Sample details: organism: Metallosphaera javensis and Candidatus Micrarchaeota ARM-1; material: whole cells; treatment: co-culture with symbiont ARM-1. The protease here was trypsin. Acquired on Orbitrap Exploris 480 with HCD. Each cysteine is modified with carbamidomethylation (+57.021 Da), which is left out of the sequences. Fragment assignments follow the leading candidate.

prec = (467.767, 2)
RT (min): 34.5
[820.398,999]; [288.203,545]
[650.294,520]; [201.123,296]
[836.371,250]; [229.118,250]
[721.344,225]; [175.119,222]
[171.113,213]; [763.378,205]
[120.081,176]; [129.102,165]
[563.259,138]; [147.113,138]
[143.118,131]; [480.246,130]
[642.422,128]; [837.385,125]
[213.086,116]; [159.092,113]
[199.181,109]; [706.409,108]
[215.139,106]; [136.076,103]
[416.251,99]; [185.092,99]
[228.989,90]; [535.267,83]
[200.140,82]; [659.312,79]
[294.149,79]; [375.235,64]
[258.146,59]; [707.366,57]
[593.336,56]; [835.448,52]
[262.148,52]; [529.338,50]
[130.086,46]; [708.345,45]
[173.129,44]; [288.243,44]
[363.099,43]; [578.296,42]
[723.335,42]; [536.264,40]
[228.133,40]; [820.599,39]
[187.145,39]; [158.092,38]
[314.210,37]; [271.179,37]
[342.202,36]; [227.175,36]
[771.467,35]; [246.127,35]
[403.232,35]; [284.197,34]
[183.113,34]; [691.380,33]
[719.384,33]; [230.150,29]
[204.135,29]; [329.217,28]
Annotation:
- 147.11: y1 +K
- 294.15: y2 +M(ox)
- 480.25: y4 +SV
- 593.34: y5 +I
- 706.41: y6 +L
- 835.45: y7 +E
- 229.12: b2 +VE
- 342.20: b3 +L
- 129.10: y1-H2O
- 130.09: y1-NH3
- 230.15: y2-CH4SO
- 329.22: y3-CH4SO
- 416.25: y4-CH4SO
- 642.42: y6-CH4SO
- 201.12: a2
- 314.21: a3
ID: VELISVM(ox)K (confidence 0.99)
Chemical formula: C41H75N9O13S
Monoisotopic mass: 933.5205 Da
Cleavages seen: 6 of 7
Stretches of unproven order: S5-V6